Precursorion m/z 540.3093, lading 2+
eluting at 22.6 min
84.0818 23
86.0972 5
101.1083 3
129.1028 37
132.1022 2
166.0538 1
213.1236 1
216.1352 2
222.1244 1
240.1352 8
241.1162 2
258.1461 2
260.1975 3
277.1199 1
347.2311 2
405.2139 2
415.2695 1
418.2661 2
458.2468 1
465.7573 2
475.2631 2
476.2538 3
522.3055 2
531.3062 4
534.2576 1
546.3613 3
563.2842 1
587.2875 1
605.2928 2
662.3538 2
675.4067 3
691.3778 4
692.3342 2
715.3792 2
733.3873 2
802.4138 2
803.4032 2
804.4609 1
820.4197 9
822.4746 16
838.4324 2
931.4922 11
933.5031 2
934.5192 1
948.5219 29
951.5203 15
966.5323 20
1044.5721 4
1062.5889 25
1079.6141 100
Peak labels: y1 132.1022, y2 260.1975, y3 347.2311, y4 418.2661, y5 546.3613, y6 675.4067, y7 822.4746, y8 951.5203, b2 258.1461, b3 405.2139, b4 534.2576, b5 662.3538, b6 733.3873, b7 820.4197, b8 948.5219, y7-H2O 804.4609, y8-H2O 933.5031, b2-H2O 240.1352, b2-NH3 241.1162, b6-H2O 715.3792, b7-H2O 802.4138, b7-NH3 803.4032, b8-NH3 931.4922, b8-H2O++ 465.7573, a1 101.1083, p-H2O++ 531.3062, p 1079.6141, KASK internal 415.2695, FEKA internal 476.2538, K-NH3 immonium 84.0818, L/I immonium 86.0972
Top hit: KEFEKASKI (confidence 99%)
Modified residues: none
Elemental formula: C49H82N12O15
Precursor error: +1.7 ppm
Bonds covered: 8 of 8
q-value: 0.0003
Taxon: Homo sapiens
Precursor neutral mass: 1078.604 Da

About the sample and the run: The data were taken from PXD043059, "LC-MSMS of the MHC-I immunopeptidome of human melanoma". The sample is from Homo sapiens. Recorded for this sample: extract: MHC class I immunoprecipitated peptides. Data were acquired on peptides that had not been treated with a protease. MS used: orbitrap.